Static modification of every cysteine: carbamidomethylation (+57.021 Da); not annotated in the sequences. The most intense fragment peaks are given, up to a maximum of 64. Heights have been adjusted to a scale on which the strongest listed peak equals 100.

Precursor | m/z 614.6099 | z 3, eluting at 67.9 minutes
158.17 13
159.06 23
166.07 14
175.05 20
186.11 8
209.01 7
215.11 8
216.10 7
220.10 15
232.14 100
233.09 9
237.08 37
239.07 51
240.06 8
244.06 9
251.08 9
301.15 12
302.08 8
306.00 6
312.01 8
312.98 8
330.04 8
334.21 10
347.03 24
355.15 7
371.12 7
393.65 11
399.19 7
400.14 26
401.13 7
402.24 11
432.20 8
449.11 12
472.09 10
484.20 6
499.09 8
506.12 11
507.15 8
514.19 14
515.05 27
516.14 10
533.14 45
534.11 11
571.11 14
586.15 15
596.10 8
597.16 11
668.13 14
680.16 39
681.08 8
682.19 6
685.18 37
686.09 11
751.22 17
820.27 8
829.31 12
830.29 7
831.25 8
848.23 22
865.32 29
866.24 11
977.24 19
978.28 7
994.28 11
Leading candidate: VHYGNNYENAFWDGR
Confidence: high, 99%
Lower-ranked matches: nothing close
Formula: C83H108N24O25
Intensity explained: 57%
Bond coverage: 12 of 14
Protein match: Hemagglutinin/proteinase (hap, P24153)
Residues: 307-321
Neutral mass: 1840.808 Da
Peak assignments:
158.17 13 none
159.06 23 immonium W
166.07 14 none
175.05 20 y1
186.11 8 none
209.01 7 a2
215.11 8 none
216.10 7 none
220.10 15 none
232.14 100 y2
233.09 9 none
237.08 37 b2
239.07 51 none
240.06 8 none
244.06 9 none
251.08 9 none
301.15 12 none
302.08 8 none
306.00 6 none
312.01 8 none
312.98 8 none
330.04 8 y3-NH3
334.21 10 none
347.03 24 y3
355.15 7 none
371.12 7 none
393.65 11 none
399.19 7 none
400.14 26 b3
401.13 7 b3 isotope
402.24 11 none
432.20 8 none
449.11 12 none
472.09 10 none
484.20 6 none
499.09 8 none
506.12 11 none
507.15 8 none
514.19 14 none
515.05 27 none
516.14 10 none
533.14 45 y4
534.11 11 y4 isotope
571.11 14 b5
586.15 15 none
596.10 8 none
597.16 11 none
668.13 14 b6-NH3
680.16 39 y5
681.08 8 y5 isotope
682.19 6 none
685.18 37 b6
686.09 11 b6 isotope
751.22 17 y6
820.27 8 none
829.31 12 none
830.29 7 none
831.25 8 b7-NH3
848.23 22 b7
865.32 29 y7
866.24 11 y7 isotope
977.24 19 b8
978.28 7 b8 isotope
994.28 11 y8

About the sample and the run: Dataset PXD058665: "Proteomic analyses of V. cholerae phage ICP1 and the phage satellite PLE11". Species listed for the study: Vibrio cholerae O1 biovar El Tor str. N16961 and Vibrio phage ICP1_2006_E. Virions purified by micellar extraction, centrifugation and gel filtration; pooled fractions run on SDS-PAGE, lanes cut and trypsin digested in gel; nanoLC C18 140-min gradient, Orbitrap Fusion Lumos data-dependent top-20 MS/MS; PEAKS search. Digestion was done with trypsin. Instrument: Orbitrap Fusion Lumos; fragmentation: HCD. Expect fragment mass errors of up to 0.5 m/z.